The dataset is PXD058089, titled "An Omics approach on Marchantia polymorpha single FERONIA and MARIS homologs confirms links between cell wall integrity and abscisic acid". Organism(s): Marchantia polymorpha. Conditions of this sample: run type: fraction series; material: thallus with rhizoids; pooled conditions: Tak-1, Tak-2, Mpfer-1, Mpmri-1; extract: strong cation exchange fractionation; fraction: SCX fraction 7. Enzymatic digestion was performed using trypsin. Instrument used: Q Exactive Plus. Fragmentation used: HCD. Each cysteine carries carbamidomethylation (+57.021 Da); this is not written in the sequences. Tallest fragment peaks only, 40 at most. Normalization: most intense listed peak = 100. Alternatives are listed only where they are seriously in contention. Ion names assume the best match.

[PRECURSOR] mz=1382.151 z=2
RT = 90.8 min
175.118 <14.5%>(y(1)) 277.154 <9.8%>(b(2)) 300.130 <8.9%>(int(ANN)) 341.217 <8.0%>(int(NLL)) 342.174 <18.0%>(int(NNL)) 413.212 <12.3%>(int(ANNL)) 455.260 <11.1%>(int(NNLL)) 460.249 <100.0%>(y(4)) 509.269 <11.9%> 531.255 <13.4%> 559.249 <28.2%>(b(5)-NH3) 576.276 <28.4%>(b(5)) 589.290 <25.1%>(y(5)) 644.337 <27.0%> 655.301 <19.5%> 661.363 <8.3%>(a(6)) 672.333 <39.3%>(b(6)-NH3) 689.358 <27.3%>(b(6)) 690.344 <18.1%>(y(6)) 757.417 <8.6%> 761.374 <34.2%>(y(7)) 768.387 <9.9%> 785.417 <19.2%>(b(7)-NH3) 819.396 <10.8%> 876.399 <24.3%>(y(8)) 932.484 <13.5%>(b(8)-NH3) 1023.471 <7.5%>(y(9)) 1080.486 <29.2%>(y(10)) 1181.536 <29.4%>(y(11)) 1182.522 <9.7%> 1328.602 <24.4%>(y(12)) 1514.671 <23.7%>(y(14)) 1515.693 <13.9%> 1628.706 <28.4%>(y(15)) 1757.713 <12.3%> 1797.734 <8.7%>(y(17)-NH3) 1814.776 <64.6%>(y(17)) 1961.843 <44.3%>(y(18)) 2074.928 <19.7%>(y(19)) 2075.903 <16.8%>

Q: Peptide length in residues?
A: 25 residues in total.

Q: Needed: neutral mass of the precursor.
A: (m/z − 1.00728) × 2 = 2762.287 Da.

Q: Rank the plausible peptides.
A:
1. IYANNLLFGENGEFTGFDATEPTSR	99%

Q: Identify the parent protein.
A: phosphoserine phosphatase (AXG93_3217s1560, A0A176VWF6), residues 213 to 237.